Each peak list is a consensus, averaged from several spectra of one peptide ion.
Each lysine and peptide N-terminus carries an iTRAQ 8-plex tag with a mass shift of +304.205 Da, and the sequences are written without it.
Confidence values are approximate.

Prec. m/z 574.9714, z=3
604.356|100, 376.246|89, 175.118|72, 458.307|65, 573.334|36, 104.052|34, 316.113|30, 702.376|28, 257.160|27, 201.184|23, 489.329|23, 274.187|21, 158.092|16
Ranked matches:
* ALDMNTAEDAIVR - 99%
Modifications: only the fixed ones
Molecular formula: C65[13C]7H123N20[15N]O25S
Share of listed intensity explained: 96%
Protein: Thiamine thiazole synthase, chloroplastic (THI1, Q38814)
Protein positions: 259-271
Protein's organism: Arabidopsis thaliana
Order taken from the database: M4-A7, A10-I11
Explained peaks: 175.118: y1; 274.187: y2; 458.307: y4; 573.334: y5; 702.376: y6; 376.246: b1; 489.329: b2; 604.356: b3; 158.092: y1-NH3; 257.160: y2-NH3; 316.113: AED internal; 104.052: immonium M

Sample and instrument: Taxon: Arabidopsis thaliana. Fragmented by HCD.